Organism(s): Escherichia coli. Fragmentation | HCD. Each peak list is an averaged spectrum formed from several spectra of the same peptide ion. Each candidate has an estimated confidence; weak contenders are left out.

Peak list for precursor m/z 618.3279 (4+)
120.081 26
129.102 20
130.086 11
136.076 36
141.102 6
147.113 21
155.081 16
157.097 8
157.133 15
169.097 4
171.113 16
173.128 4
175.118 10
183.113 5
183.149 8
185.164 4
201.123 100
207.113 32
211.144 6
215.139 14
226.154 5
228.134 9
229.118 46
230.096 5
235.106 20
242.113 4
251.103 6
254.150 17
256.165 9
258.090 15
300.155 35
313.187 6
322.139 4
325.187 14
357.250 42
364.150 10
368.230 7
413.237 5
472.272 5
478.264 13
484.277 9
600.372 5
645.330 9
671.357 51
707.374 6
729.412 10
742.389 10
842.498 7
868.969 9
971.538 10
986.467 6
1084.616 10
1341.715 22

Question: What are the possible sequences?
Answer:
1) DLALAYSPGVAAPC[+57.0215]LEIEKDPLK: 99%

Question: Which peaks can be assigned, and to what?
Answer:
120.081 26 ?
129.102 20 y1-18
130.086 11 y1-17
136.076 36 imm Y
141.102 6 int AP-28
147.113 21 y1
155.081 16 int PG
157.097 8 int GV
157.133 15 ?
169.097 4 int AP
171.113 16 int VA
173.128 4 ?
175.118 10 ?
183.113 5 ?
183.149 8 int PL-28
185.164 4 ?
201.123 100 a2
207.113 32 int AY-28
211.144 6 int PL
215.139 14 ?
226.154 5 ?
228.134 9 int GVA
229.118 46 b2
230.096 5 int PC[+57.0215]-28
235.106 20 int AY
242.113 4 int SPG
251.103 6 int YS
254.150 17 int PGV
256.165 9 int ALA
258.090 15 int PC[+57.0215]
300.155 35 b3
313.187 6 ?
322.139 4 int AYS
325.187 14 int PGVA
357.250 42 y3
364.150 10 ?
368.230 7 ?
413.237 5 b4
472.272 5 y4
478.264 13 ?
484.277 9 b5
600.372 5 y5
645.330 9 ?
671.357 51 y11^2+
707.374 6 ?
729.412 10 y6
742.389 10 y13^2+
842.498 7 y7
868.969 9 y16^2+
971.538 10 y8
986.467 6 ?
1084.616 10 y9
1341.715 22 y11

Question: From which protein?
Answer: NADP-dependent malic enzyme (maeB, P76558), residues 34 to 56.

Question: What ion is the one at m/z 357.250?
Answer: m/z 357.250 = y3; the last 3 residues (PLK), charge 1+.